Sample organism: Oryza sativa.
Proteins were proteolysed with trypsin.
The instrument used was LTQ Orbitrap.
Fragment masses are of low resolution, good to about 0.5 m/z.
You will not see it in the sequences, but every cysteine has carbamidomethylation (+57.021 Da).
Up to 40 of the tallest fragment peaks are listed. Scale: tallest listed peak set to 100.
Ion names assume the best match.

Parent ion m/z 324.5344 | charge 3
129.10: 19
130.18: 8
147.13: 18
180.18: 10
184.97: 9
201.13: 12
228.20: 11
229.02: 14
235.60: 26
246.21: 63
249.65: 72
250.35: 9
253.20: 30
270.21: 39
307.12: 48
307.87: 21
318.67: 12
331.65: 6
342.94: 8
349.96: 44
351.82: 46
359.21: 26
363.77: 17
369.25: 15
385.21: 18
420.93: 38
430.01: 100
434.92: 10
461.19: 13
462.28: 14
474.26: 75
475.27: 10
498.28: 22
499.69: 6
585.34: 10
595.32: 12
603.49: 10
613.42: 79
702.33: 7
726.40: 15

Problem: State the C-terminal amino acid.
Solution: Lysine, symbol K.

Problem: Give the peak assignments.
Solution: 147.13 y1, 246.21 y2, 359.21 y3, 180.18 y3++, 474.26 y4, 702.33 y6, 351.82 y6++, 430.01 y7++, 270.21 b2, 369.25 b3, 498.28 b4, 249.65 b4++, 613.42 b5, 307.12 b5++, 726.40 b6, 363.77 b6++, 129.10 y1-H2O, 228.20 y2-H2O, 342.94 y6-H2O++, 253.20 b2-NH3, 595.32 b5-H2O, 585.34 y5-H2O or a5, 318.67 p-H2O+++, 475.27 y4 isotope

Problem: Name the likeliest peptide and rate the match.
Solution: IRVEDIVK, 0.99